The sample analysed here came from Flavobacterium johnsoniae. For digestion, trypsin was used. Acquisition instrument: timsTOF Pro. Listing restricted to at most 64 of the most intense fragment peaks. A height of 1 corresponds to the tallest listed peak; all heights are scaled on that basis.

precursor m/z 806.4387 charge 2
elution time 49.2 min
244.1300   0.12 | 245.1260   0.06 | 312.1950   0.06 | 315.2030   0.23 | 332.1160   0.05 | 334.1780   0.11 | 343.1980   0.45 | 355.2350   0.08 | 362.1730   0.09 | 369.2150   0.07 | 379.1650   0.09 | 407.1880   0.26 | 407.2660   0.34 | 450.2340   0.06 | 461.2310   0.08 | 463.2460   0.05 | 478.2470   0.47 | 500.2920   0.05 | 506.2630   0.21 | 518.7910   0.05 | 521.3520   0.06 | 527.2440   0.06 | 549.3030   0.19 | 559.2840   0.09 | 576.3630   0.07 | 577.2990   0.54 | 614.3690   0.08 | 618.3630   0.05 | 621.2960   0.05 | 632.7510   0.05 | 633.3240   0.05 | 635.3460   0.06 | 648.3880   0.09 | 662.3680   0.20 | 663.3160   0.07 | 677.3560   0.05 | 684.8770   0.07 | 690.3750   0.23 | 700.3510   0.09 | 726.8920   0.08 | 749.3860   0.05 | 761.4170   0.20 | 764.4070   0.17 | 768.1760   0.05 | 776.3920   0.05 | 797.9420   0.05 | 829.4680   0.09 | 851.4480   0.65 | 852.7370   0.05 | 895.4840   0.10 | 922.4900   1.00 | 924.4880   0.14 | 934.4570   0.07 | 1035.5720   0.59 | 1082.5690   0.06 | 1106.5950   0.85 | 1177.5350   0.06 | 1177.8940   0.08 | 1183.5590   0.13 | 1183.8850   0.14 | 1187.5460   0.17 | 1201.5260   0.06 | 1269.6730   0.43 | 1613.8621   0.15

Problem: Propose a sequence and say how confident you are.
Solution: SGVVYAIASDEIFLK - very strong

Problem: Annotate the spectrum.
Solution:
| m/z | ion |
|---|---|
| 922.4900 | y8 |
| 1106.5950 | y10 |
| 851.4480 | y7 |
| 1035.5720 | y9 |
| 577.2990 | b6 |
| 343.1980 | b4 |
| 1269.6730 | y11 |
| 407.2660 | y3 |
| 690.3750 | b7 |
| 315.2030 | a4 |
| 506.2630 | b5 |
| 761.4170 | b8 |
| 549.3030 | a6 |
| 764.4070 | y6 |
| 244.1300 | b3 |
| 334.1780 | internal VYA |
| 559.2840 | b6-H2O |
| 684.8770 | y12^2+ |
| 635.3460 | y11^2+ |

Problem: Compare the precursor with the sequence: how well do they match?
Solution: Referenced to the computed m/z of 806.4351, the error is +4.5 ppm.

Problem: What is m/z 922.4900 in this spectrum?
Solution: Peak at m/z 922.4900, assigned y8: the last 8 residues (ASDEIFLK), charge 1+.

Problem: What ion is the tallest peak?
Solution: For m/z 922.4900, the assignment is y8: the last 8 residues (ASDEIFLK), charge 1+.

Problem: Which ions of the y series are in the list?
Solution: y3, y6, y7, y8, y9, y10, y11 and y12.